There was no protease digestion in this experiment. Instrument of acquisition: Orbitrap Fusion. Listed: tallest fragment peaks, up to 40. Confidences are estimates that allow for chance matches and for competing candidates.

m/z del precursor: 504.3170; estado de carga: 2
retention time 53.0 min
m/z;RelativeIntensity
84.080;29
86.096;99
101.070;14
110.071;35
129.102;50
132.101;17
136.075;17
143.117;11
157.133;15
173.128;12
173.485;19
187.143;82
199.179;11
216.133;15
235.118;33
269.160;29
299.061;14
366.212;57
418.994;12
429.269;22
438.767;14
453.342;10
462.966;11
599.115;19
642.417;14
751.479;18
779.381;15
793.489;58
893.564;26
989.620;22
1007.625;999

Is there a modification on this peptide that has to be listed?
No reportable modification.

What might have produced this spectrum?
1. TLSKIVPHI [near certain]

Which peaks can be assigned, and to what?
84.080 [imm(K-NH3)], 86.096 [imm(L/I)], 110.071 [imm(H)], 132.101 [y1+], 187.143 [a2+], 269.160 [y2+], 366.212 [y3+], 438.767 [b8++], 642.417 [b6+], 793.489 [y7+], 1007.625 [precursor+]

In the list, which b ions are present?
b6 and b8.

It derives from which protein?
CLIP-associating protein 1 (CLASP1, Q7Z460), residues 164 to 172.

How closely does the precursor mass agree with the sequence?
Taking 504.3160 as the calculated m/z, the error equals +1.9 ppm.